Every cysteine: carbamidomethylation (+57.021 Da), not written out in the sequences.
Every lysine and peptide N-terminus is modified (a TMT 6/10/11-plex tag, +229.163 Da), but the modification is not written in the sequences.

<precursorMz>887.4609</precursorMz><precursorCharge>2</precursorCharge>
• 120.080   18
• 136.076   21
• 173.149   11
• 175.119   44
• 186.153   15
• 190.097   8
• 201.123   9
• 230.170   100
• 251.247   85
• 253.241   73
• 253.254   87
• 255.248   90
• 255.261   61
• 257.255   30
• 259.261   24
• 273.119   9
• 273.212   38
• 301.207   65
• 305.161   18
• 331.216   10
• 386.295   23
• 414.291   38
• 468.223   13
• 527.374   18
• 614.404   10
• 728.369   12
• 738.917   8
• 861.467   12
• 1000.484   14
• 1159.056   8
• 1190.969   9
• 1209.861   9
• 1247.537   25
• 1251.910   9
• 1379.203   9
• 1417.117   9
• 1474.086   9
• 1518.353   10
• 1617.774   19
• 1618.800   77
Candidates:
1) ALLSCSGQGSVYFR - confident, 99%
Elemental formula: C75[13C]4H125N20[15N]O23S | Theoretical neutral mass: 1772.9082 Da | Precursor error: -0.6 ppm | Share of listed intensity explained: 41% | Bonds covered: 8 of 13 | Measured neutral mass: 1772.907 Da | Order taken from the database: G7-Q8, G9-F13
Peaks accounted for:
120.080  Imm-F
136.076  Imm-Y
175.119  y1
230.170  whole tag
273.119  int SGQ
273.212  a1
301.207  b1
305.161  y2-NH3
386.295  a2
414.291  b2
468.223  y3-NH3
527.374  b3
614.404  b4
728.369  y6
861.467  b6
1000.484  y9
1247.537  y11

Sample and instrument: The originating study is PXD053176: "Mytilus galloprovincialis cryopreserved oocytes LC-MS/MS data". The sample comes from Mytilus galloprovincialis. Protein extraction, acetone precipitation, TCEP reduction, iodoacetamide alkylation, trypsin digestion, TMT10plex labelling, multiplexing and pre-fractionation into 8 fractions; LC-ESI-MS/MS on an LTQ Orbitrap Elite. Recorded for this sample: material: oocytes; multiplexed conditions: seawater control, DMSO 1.5 M, ethylene glycol 1.5 M, each cryoprotectant with flash freezing or monitored slow freezing; fraction: 7. The digestion used trypsin. Run on LTQ Orbitrap Elite.